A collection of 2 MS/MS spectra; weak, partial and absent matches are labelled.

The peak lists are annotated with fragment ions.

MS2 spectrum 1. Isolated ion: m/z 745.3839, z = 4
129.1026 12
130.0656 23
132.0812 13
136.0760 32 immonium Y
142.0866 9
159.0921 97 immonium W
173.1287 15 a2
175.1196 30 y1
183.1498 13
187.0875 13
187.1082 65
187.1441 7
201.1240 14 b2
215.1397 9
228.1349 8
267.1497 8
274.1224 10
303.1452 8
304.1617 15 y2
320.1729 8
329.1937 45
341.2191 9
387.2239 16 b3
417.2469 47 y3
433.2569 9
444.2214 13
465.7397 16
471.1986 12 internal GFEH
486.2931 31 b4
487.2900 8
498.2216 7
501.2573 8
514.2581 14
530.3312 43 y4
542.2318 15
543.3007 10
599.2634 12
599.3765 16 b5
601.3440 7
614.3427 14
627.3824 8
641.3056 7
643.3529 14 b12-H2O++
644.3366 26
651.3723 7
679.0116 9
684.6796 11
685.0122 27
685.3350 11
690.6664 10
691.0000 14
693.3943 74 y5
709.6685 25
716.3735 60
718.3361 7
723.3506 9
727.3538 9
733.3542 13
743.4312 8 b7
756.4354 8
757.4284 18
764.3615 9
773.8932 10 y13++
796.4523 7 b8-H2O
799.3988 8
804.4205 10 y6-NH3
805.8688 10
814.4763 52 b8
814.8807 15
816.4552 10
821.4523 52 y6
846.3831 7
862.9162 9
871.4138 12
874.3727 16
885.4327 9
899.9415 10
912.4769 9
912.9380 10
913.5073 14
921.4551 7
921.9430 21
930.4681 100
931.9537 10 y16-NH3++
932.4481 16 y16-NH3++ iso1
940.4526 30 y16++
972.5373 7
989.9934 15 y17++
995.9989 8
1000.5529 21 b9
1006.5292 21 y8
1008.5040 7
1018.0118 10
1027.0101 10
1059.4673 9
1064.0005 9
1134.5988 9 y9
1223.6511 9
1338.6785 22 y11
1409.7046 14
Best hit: SLK[Carboxymethyl]VLSGAWVGFEHAGFQGQQYILER (likely)

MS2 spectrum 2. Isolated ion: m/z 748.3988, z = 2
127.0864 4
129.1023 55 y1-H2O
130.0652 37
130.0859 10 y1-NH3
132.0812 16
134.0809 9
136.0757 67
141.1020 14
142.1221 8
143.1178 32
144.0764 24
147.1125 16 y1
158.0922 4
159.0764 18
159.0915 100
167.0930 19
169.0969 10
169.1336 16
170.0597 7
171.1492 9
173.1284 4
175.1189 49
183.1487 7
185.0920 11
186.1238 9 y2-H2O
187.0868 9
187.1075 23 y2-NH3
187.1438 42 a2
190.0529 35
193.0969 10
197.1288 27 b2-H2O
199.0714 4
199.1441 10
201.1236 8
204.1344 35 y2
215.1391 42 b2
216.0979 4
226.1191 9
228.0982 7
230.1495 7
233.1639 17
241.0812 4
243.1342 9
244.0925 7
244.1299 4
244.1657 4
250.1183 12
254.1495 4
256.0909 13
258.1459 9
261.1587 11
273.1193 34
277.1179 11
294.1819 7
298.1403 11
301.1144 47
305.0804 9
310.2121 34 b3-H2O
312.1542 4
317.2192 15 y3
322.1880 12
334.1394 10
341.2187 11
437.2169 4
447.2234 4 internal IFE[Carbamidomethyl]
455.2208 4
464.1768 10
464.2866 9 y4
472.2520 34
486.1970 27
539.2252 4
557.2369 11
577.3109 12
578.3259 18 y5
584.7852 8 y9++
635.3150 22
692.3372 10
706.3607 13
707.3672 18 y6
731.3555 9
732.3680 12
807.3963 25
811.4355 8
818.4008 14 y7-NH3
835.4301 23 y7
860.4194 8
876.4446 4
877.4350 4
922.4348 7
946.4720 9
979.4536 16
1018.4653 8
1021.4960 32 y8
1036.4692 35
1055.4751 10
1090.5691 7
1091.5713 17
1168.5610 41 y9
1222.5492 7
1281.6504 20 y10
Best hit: LTIFE[Carbamidomethyl]QENFLGK (very likely)
Bonds covered: 10 of 11 | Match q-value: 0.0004 | Order not shown by the fragments: L1-T2

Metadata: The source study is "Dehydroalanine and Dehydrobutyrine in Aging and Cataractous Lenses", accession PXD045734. organism=Homo sapiens. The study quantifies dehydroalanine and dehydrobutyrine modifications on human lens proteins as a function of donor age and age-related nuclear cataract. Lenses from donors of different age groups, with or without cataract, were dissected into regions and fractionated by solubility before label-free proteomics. The peptides come from proteins digested with trypsin. Peptides were fragmented with HCD and the spectra were recorded on Q Exactive.